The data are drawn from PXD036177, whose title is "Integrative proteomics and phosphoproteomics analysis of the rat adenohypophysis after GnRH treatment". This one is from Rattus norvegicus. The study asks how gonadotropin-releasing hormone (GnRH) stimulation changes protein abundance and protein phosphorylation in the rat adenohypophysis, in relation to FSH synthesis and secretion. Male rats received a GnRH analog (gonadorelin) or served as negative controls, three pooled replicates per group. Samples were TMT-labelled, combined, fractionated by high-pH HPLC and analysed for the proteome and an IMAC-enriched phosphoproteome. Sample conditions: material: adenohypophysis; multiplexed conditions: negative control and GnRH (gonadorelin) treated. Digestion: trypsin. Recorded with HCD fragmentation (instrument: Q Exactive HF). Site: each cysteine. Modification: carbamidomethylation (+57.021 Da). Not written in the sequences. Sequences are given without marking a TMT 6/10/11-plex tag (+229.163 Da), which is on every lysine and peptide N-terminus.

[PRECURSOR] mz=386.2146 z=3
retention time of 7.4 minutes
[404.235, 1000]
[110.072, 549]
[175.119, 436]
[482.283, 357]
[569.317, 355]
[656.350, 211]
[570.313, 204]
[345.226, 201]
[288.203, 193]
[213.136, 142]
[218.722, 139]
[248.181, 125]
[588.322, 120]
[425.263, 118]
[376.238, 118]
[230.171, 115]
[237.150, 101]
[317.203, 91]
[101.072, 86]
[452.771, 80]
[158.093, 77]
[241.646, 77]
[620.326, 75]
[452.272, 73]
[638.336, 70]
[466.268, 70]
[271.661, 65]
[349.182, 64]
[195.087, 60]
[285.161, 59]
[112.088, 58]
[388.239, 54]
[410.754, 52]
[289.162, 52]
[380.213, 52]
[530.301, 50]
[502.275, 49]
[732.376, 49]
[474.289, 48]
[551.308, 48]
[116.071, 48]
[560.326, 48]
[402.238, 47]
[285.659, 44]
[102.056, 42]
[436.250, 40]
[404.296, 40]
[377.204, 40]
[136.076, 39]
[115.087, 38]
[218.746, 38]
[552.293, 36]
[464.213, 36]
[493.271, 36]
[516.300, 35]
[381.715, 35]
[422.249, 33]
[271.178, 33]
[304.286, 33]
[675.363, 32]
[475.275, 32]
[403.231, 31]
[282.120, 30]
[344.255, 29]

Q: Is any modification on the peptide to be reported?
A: No, nothing to report.

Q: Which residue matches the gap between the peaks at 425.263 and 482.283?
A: The gap amounts to 57.020; the matching residue is glycine (G) at residue mass 57.021.

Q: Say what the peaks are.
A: y1 +R (175.119) | y2 +L (288.203) | y3 +H (425.263) | y3(2+) (213.136) | y4 +G (482.283) | y4(2+) (241.646) | y5 +S (569.317) | y5(2+) (285.161) | y6 +S (656.350) | y7(2+) +P (377.204) | b1 +S (317.203) | b2 +S (404.235) | b4 +PS (588.322) | b6 +SG (732.376) | y1-17 (158.093) | y2-17 (271.178) | y5-18 (551.308) | y5-17 (552.293) | y6-18 (638.336) | b4-18 (570.313) | a2 (376.238) | a4 (560.326) | precursor-18(3+) (380.213) | internal GH (195.087) | internal SGH (282.120) | imm. H (110.072) | imm. R-17 (112.088) | cleaved tag (230.171)

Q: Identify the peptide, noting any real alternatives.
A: SSPSSGHLR, probability 99%

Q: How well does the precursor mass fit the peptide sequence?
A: Referenced to the computed m/z of 386.2139, the error is +1.8 ppm.